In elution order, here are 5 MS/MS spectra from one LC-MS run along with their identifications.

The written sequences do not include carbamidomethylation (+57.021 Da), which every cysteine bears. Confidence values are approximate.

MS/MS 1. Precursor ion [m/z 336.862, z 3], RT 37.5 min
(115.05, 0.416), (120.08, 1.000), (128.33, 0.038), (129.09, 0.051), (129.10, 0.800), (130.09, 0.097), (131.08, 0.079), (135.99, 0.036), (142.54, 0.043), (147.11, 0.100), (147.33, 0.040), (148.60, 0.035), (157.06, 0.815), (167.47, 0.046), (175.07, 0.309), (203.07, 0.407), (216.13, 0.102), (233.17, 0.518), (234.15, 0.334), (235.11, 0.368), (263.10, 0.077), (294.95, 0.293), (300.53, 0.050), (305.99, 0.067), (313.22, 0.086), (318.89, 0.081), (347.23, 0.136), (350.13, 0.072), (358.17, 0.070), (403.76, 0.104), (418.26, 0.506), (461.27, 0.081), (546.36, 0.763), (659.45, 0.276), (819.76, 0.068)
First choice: SDFLKALSK (0.99)
Share of listed intensity explained: 67%
Protein match: Glycolipid transfer protein (GLTP, Q9NZD2)
Protein positions: 159-167
Order not shown by the fragments: none
Ion assignments: 120.08 is Imm-F | 129.10 is y1-H2O | 130.09 is y1-NH3 | 147.11 is y1 | 175.07 is a2 | 203.07 is b2 | 216.13 is y2-H2O | 234.15 is y2 | 235.11 is DF-CO internal | 263.10 is DF internal | 313.22 is LKA internal | 347.23 is y3 | 350.13 is b3 | 403.76 is y7²⁺ | 418.26 is y4 | 461.27 is y8²⁺ | 546.36 is y5 | 659.45 is y6

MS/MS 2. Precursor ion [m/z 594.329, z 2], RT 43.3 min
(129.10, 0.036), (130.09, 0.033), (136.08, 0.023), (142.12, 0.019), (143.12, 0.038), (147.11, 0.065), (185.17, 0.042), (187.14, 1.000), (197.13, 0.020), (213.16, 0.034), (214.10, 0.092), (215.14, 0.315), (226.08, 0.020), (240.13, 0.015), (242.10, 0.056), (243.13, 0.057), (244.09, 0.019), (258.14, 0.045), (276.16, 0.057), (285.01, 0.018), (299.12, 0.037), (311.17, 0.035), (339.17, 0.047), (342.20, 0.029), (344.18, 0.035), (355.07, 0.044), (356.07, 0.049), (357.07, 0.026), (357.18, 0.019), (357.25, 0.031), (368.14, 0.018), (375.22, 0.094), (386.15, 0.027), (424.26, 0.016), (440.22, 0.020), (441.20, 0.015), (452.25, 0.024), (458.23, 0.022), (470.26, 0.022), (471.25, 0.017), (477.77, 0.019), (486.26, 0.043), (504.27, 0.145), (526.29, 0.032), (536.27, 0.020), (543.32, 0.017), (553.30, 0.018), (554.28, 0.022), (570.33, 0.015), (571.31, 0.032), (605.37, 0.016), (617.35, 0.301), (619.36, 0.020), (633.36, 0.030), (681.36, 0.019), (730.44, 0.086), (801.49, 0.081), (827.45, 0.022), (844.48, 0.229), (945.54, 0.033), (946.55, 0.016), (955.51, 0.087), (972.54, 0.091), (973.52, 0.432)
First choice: TLQ[Deamidated]NILEVEK (0.99)
Share of listed intensity explained: 75%
Protein match: Glycolipid transfer protein (GLTP, Q9NZD2)
Protein positions: 69-78
Order not shown by the fragments: T1-L2
Ion assignments: 129.10 is y1-H2O | 130.09 is y1-NH3 | 147.11 is y1 | 187.14 is a2 | 197.13 is b2-H2O | 215.14 is b2 | 243.13 is LQ[Deamidated] internal | 244.09 is Q[Deamidated]N internal | 258.14 is y2-H2O | 276.16 is y2 | 342.20 is LEV internal | 344.18 is b3 | 357.18 is LQ[Deamidated]N internal | 375.22 is y3 | 440.22 is b4-H2O | 441.20 is b4-NH3 | 458.23 is b4 | 470.26 is LQ[Deamidated]NI internal | 486.26 is y4-H2O | 504.27 is y4 | 543.32 is a5 | 553.30 is b5-H2O | 554.28 is b5-NH3 | 571.31 is b5 | 617.35 is y5 | 730.44 is y6 | 827.45 is y7-NH3 | 844.48 is y7 | 955.51 is y8-H2O | 973.52 is y8

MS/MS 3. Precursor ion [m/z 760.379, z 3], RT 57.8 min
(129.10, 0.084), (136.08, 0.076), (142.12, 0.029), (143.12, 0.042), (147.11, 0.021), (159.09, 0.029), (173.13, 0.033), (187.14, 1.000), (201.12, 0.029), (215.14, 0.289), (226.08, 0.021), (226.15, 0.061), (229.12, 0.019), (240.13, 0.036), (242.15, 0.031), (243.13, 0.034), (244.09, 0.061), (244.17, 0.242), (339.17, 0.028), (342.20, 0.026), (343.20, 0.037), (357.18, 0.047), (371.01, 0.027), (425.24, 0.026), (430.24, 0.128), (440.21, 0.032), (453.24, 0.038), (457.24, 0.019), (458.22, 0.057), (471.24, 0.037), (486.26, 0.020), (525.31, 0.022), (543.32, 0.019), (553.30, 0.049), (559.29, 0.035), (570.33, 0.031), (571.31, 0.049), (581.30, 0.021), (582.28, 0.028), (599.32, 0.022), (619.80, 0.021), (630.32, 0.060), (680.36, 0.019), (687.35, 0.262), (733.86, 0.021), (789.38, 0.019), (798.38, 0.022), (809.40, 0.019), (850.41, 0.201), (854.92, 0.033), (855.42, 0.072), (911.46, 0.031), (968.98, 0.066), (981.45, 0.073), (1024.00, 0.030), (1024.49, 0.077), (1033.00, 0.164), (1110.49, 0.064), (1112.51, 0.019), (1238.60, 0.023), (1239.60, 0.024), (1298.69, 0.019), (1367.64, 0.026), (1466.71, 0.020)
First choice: TLQN[Deamidated]ILEVEKEMYGAEWPK (0.99)
Share of listed intensity explained: 87%
Protein match: Glycolipid transfer protein (GLTP, Q9NZD2)
Protein positions: 69-87
Order not shown by the fragments: T1-L2
Ion assignments: 129.10 is y1-H2O | 136.08 is Imm-Y | 147.11 is y1 | 159.09 is Imm-W | 187.14 is a2 | 201.12 is N[Deamidated]I-CO internal | 215.14 is b2 | 226.15 is y2-H2O | 229.12 is N[Deamidated]I internal | 242.15 is LQ internal | 243.13 is LE internal | 244.09 is QN[Deamidated] internal | 244.17 is y2 | 342.20 is N[Deamidated]IL internal | 343.20 is b3 | 357.18 is LQN[Deamidated] internal | 430.24 is y3 | 440.21 is b4-H2O | 458.22 is b4 | 471.24 is N[Deamidated]ILE internal | 486.26 is EVEK internal | 543.32 is a5 | 553.30 is b5-H2O | 559.29 is y4 | 571.31 is b5 | 619.80 is y10²⁺ | 630.32 is y5 | 687.35 is y6 | 733.86 is y12²⁺ | 789.38 is y13-H2O²⁺ | 798.38 is y13²⁺ | 850.41 is y7 | 854.92 is y14²⁺ | 911.46 is y15²⁺ | 968.98 is y16²⁺ | 981.45 is y8 | 1024.00 is y17-H2O²⁺ | 1024.49 is y17-NH3²⁺ | 1033.00 is y17²⁺ | 1110.49 is y9 | 1238.60 is y10 | 1239.60 is y10 iso1 | 1298.69 is b11 | 1367.64 is y11 | 1466.71 is y12

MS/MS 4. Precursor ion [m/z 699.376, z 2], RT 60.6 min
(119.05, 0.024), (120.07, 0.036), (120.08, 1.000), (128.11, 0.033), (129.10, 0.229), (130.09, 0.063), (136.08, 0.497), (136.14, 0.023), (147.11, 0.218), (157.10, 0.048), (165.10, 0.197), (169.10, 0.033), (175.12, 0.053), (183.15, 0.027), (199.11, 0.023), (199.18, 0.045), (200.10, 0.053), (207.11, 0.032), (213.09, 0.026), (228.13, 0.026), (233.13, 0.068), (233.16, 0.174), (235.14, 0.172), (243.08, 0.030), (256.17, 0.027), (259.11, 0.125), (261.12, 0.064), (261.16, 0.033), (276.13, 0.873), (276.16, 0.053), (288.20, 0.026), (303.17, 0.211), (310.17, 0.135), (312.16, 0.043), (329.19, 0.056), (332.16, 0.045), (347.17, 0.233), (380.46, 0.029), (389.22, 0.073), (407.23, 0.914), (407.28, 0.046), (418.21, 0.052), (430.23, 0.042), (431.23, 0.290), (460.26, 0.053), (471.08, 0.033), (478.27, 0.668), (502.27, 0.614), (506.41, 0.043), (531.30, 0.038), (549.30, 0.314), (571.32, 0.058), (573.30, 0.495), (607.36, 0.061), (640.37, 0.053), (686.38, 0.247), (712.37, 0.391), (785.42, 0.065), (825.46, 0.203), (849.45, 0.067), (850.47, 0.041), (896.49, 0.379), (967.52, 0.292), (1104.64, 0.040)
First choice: [Acetyl]-IFQAALYAAPYK (0.99)
Share of listed intensity explained: 82%
Protein match: Glycolipid transfer protein (GLTP, Q9NZD2)
Protein positions: 147-158
Order not shown by the fragments: I1-F2
Ion assignments: 120.08 is Imm-F | 128.11 is a1 | 129.10 is y1-H2O | 130.09 is y1-NH3 | 136.08 is Imm-Y | 147.11 is y1 | 169.10 is AP internal | 200.10 is QA internal | 233.13 is PY-CO internal | 256.17 is AAL internal | 261.12 is PY internal | 276.13 is FQ internal | 303.17 is b2 | 310.17 is y2 | 332.16 is APY internal | 347.17 is FQA internal | 389.22 is y3-H2O | 407.23 is y3 | 418.21 is FQAA internal | 431.23 is b3 | 478.27 is y4 | 502.27 is b4 | 549.30 is y5 | 573.30 is b5 | 686.38 is b6 | 712.37 is y6 | 825.46 is y7 | 849.45 is b7 | 896.49 is y8 | 967.52 is y9

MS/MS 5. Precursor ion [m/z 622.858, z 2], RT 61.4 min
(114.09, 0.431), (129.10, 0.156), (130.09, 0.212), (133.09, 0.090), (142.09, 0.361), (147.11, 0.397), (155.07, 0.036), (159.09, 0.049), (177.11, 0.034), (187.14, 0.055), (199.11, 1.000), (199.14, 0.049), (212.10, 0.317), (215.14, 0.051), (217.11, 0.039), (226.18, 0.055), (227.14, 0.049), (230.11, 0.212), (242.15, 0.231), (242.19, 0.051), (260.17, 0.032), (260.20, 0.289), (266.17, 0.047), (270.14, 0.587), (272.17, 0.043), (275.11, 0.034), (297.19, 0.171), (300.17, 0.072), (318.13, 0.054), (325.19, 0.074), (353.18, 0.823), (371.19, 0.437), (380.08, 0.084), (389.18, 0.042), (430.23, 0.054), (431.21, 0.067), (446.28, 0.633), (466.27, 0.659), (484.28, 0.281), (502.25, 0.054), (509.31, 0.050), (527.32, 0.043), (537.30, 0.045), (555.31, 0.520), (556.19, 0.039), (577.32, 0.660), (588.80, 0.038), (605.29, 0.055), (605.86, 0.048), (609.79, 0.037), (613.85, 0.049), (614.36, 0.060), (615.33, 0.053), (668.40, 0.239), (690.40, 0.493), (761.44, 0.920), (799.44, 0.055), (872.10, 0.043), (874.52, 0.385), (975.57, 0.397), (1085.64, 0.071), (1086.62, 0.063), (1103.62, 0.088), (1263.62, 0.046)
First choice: [Acetyl]-VGATLALMWLK (0.99)
Share of listed intensity explained: 88%
Protein match: Glycolipid transfer protein (GLTP, Q9NZD2)
Protein positions: 88-98
Order not shown by the fragments: none
Ion assignments: 114.09 is a1 | 129.10 is y1-H2O | 130.09 is y1-NH3 | 142.09 is b1 | 147.11 is y1 | 159.09 is Imm-W | 187.14 is TL-CO internal | 199.11 is b2 | 212.10 is GAT-H2O internal | 215.14 is TL internal | 230.11 is GAT internal | 242.15 is a3 | 242.19 is y2-H2O | 260.20 is y2 | 270.14 is b3 | 272.17 is WL-CO internal | 300.17 is WL internal | 318.13 is MW internal | 353.18 is b4-H2O | 371.19 is b4 | 431.21 is LMW internal | 446.28 is y3 | 466.27 is b5-H2O | 484.28 is b5 | 527.32 is a6 | 537.30 is b6-H2O | 555.31 is b6 | 577.32 is y4 | 613.85 is p-H2O²⁺ | 668.40 is b7 | 690.40 is y5 | 761.44 is y6 | 799.44 is b8 | 874.52 is y7 | 975.57 is y8 | 1103.62 is y10

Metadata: Source organism: Homo sapiens. Proteins were subjected to digestion with trypsin. The data were collected using HCD fragmentation.